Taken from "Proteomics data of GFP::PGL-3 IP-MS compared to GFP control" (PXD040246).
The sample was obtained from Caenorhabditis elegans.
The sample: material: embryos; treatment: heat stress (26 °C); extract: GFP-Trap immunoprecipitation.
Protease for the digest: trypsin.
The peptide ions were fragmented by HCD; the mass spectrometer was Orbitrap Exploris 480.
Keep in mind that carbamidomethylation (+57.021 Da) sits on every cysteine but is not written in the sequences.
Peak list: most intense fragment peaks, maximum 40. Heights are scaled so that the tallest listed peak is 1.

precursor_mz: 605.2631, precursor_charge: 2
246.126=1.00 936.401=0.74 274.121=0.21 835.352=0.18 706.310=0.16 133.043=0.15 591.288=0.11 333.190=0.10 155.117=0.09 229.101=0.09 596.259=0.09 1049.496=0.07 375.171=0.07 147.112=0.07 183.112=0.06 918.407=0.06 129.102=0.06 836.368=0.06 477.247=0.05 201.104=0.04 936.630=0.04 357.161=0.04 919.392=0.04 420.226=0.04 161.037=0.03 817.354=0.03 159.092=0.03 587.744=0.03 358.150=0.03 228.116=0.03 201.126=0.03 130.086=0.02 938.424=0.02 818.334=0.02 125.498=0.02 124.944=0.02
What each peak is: a2 246.13; y8 936.40; b2 274.12; y7 835.35; y6 706.31; a1 133.04; y5 591.29; y2 333.19; precursor-H2O++ 596.26; y9 1049.50; b3 375.17; y1 147.11; y8-H2O 918.41; y1-H2O 129.10; y4 477.25; b3-H2O 357.16; y8-NH3 919.39; y3 420.23; y7-H2O 817.35; immonium W 159.09; y1-NH3 130.09; y7-NH3 818.33
Putative peptide: CLTEDNGSWK
Confidence: 0.99
Mods: only the fixed ones; Theoretical neutral mass: 1208.5132 Da; Precursor mass error: -1.3 ppm; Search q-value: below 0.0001